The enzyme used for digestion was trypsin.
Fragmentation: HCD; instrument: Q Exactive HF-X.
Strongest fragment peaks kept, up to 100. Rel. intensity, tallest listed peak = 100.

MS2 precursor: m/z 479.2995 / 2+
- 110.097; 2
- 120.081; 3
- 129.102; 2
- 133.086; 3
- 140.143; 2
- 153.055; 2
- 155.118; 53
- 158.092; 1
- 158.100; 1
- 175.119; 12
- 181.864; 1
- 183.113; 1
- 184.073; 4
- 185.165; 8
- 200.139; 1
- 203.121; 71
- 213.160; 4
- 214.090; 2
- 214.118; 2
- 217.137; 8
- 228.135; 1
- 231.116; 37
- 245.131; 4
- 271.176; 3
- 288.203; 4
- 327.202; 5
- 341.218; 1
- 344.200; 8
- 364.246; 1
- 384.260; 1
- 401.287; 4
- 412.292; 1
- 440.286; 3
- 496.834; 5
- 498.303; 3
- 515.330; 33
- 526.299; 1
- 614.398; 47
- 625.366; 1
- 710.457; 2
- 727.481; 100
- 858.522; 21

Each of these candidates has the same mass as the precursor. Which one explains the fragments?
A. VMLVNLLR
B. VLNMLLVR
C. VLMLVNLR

Candidate A: VMLVNLLR. Per candidate, the matched b and y ions number 10 for A, 4 for B and 6 for C.

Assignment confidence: 0.99
Marked peaks: 158.092 y1-NH3 | 175.119 y1 | 185.165 int. LV-CO | 200.139 int. NL-CO | 203.121 a2 | 213.160 int. LV | 214.118 int. VN | 217.137 int. ML-CO | 228.135 int. NL | 231.116 b2 | 245.131 int. ML | 271.176 y2-NH3 | 288.203 y2 | 327.202 int. LVN | 341.218 int. NLL | 344.200 b3 | 364.246 y6++ | 384.260 y3-NH3 | 401.287 y3 | 440.286 int. LVNL | 498.303 y4-NH3 | 515.330 y4 | 614.398 y5 | 710.457 y6-NH3 | 727.481 y6 | 858.522 y7